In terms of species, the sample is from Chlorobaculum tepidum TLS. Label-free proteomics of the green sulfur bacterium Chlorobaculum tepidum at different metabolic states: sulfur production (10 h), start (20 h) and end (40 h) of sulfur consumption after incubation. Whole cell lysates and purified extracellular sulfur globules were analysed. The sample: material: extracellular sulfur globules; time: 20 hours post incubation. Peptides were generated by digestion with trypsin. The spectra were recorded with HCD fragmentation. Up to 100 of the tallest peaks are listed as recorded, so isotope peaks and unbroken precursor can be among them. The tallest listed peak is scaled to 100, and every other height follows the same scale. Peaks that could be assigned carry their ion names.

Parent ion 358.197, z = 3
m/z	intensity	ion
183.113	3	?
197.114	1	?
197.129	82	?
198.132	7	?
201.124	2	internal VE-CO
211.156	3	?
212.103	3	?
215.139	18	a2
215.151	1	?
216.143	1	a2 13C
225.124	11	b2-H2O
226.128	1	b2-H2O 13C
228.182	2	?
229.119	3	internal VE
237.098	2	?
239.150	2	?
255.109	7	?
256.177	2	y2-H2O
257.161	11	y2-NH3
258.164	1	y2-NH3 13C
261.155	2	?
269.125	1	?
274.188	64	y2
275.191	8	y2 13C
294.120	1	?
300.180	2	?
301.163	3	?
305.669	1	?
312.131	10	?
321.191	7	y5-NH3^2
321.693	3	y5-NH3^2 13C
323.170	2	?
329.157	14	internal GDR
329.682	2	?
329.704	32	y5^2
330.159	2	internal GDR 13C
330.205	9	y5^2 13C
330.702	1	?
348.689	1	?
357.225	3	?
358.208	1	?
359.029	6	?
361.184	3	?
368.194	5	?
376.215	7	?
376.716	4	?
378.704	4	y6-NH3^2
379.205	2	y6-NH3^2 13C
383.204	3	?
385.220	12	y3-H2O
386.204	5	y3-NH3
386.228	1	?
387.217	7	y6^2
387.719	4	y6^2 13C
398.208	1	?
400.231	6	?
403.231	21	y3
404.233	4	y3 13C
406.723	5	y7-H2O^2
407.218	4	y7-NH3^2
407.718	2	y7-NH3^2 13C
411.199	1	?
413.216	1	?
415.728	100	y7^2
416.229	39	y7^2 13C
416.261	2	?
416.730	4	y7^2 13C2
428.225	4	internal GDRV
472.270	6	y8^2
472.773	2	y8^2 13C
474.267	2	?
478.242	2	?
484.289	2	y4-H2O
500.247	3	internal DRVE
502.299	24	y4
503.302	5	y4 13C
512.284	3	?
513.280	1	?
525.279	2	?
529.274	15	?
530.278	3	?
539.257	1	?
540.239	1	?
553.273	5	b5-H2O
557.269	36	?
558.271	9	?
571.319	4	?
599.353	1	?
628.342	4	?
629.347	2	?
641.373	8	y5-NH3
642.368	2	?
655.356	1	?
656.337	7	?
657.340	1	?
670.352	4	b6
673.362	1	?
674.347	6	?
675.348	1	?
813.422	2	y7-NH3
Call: ELGDRVEVR
Posterior probability: 0.99
Calculated mass: 1071.5673 Da
Intensity explained: 61%
Backbone bonds with an ion: 7 of 8
Organism: Chlorobaculum tepidum